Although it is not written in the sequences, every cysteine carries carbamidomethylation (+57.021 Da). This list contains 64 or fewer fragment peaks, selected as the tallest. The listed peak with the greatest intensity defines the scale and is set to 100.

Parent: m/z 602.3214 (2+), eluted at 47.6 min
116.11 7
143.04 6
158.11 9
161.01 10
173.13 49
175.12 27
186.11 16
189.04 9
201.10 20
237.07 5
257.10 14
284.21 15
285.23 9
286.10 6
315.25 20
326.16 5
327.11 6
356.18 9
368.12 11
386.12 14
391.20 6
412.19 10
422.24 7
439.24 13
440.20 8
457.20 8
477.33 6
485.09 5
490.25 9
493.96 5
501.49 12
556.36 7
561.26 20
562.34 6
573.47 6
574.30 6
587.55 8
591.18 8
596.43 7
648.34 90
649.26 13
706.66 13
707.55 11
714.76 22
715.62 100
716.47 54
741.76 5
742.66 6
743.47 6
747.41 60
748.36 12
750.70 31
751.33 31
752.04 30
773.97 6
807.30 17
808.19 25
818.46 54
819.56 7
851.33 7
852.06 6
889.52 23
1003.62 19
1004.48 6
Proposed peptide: SLNAAVSAVTDR
P(correct): 0.99
Theoretical neutral mass: 1202.6255 Da; Bonds covered: 9 of 11; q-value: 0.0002; From protein: Phosphogluconate dehydratase (edd, A0A7Y7UPC5); Location: 2-13; Neutral mass: 1202.628 Da; Residues whose order the peaks leave open: S1-L2, T10-D11
What each peak is:
158.11 y1-NH3
173.13 a2
175.12 y1
201.10 b2
315.25 b3
368.12 b4-H2O
386.12 b4
391.20 y3
439.24 b5-H2O
457.20 b5
490.25 y4
556.36 b6
561.26 y5
562.34 y5 isotope
648.34 y6
649.26 y6 isotope
747.41 y7
748.36 y7 isotope
818.46 y8
819.56 y8 isotope
889.52 y9
1003.62 y10
1004.48 y10 isotope

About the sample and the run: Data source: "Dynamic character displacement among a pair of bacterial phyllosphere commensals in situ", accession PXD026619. The study's record names Rhizobium sp. Leaf68 and Sphingomonas sp. Leaf257. The peptides result from digestion with trypsin. Acquired on Orbitrap Fusion with HCD. MS2 resolution: low (0.5 m/z tolerance).